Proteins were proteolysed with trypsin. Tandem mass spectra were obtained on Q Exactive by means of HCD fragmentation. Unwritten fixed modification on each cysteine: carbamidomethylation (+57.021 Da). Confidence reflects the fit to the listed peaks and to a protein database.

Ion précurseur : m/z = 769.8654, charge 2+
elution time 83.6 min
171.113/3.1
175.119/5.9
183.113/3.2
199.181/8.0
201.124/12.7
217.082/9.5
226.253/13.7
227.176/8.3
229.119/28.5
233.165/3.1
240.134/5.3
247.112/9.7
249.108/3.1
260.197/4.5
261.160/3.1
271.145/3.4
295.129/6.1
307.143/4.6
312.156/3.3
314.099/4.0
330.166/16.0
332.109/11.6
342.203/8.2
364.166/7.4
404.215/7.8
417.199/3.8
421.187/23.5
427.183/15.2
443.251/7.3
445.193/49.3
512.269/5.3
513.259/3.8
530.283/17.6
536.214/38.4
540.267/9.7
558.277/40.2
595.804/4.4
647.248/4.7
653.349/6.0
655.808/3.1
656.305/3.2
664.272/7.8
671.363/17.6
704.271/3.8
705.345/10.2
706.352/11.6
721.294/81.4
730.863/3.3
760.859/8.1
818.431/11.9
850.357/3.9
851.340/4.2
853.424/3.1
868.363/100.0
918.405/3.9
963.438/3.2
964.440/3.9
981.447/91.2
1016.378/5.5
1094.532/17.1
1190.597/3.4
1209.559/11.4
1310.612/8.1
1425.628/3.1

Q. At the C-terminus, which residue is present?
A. K (lysine).

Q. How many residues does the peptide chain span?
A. Residues: 14.

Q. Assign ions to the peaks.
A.
307.143 → y2 +CK
364.166 → y3 +G
421.187 → y4 +G
536.214 → y5 +N(deam)
664.272 → y6 +Q
721.294 → y7 +G
868.363 → y8 +F
981.447 → y9 +L
1094.532 → y10 +I
1209.559 → y11 +D
1310.612 → y12 +T
655.808 → y12^2+
1425.628 → y13 +D
229.119 → b2 +LD
330.166 → b3 +T
445.193 → b4 +D
558.277 → b5 +I
671.363 → b6 +L
818.431 → b7 +F
647.248 → y6-17
704.271 → y7-17
851.340 → y8-17
312.156 → b3-18
427.183 → b4-18
540.267 → b5-18
653.349 → b6-18
201.124 → a2
417.199 → a4
530.283 → a5
760.859 → prec-18^2+
199.181 → int(IL-28)
217.082 → int(DT)
227.176 → int(IL)
233.165 → int(LF-28)
261.160 → int(LF)
314.099 → int(DTD-18)
332.109 → int(DTD)
342.203 → int(DIL)
443.251 → int(TDIL)
656.305 → y12^2+ M+1

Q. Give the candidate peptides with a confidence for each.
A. LDTDILFGQN(deam)GGCK
ID confidence: 0.99

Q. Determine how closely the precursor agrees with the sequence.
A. Theoretical m/z = 769.8614, thus error = +5.2 ppm.

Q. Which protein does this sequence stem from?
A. Phosphoglycolate phosphatase 1B, chloroplastic (PGLP1B, P0DKC4), residues 308 to 321 (other genes whose proteins hold it: 2).

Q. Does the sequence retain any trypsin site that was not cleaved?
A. No site was missed.

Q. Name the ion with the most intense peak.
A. m/z 868.363 is identified as y8, representing the last 8 residues (FGQNGGCK), charge 1+.